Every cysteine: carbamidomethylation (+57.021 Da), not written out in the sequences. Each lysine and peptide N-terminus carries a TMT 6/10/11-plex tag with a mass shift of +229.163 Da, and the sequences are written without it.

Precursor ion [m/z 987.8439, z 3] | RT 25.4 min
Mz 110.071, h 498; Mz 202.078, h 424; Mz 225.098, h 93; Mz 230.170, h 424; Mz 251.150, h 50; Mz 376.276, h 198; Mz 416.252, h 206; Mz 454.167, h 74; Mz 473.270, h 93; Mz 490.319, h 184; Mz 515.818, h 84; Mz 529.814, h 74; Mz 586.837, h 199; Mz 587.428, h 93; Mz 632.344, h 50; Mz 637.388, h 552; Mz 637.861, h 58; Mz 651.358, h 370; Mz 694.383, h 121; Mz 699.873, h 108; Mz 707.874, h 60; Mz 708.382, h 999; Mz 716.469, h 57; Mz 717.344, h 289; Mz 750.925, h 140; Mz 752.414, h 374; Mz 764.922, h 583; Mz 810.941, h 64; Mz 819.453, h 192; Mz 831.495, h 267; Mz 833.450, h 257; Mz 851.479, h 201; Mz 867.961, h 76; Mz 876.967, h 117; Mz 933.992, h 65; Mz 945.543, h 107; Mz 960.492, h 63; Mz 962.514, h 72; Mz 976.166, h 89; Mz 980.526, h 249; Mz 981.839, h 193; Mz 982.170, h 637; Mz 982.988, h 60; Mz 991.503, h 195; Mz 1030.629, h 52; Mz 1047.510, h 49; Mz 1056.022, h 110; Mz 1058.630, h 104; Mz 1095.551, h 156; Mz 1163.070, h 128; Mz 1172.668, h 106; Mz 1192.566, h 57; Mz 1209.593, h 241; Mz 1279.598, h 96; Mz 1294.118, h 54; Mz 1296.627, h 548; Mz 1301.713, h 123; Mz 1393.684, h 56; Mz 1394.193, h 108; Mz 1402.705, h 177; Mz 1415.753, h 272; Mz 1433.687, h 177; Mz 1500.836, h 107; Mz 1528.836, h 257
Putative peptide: KEDNINENLHSNDEVDFNK, 99%
Precursor mass error: +0.5 ppm
Matched intensity: 86%
Bonds covered: 18 of 18
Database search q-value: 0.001
Protein match: Peptidoglycan glycosyltransferase (EU348_18195, A0A411DRK9)
Location: 774-792
Order not fixed by the main ion series: none
Marked peaks:
- b8²⁺, 708.382
- precursor-NH3³⁺, 982.170
- b9²⁺, 764.922
- y3, 637.388
- y9, 1296.627
- immonium H, 110.071
- whole tag, 230.170
- y4, 752.414
- b7²⁺, 651.358
- y10²⁺, 717.344
- b8, 1415.753
- b3, 831.495
- b10²⁺, 833.450
- b9, 1528.836
- y6, 980.526
- y8, 1209.593
- b3²⁺, 416.252
- y5, 851.479
- b6²⁺, 586.837
- y1, 376.276
- b13²⁺, 991.503
- precursor-H2O³⁺, 981.839
- y2, 490.319
- y10, 1433.687
- y7, 1095.551
- b16²⁺, 1163.070
- b7, 1301.713
- b11²⁺, 876.967
- b14²⁺, 1056.022
- b8-NH3²⁺, 699.873
- b4, 945.543
- a9, 1500.836
- b6, 1172.668
- b5, 1058.630
- y9-NH3, 1279.598
- b4²⁺, 473.270
- HS internal, 225.098
- b1, 587.428
- b11-H2O²⁺, 867.961
- b5²⁺, 529.814
- HSND internal, 454.167
- y6-H2O, 962.514
- b12²⁺, 933.992
- b13-NH3²⁺, 982.988
- y8-NH3, 1192.566
- b2, 716.469
- a5, 1030.629
- LH internal, 251.150
- b14-NH3²⁺, 1047.510

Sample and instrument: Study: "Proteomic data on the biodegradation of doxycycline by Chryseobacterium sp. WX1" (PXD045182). Organism of origin: Chryseobacterium sp. P567. Recorded for this sample: strain: WX1; material: cells; time: 24 h; medium: doxycycline degradation medium. The sample was digested using trypsin. Note that the data were acquired on Orbitrap Exploris 480 with HCD fragmentation.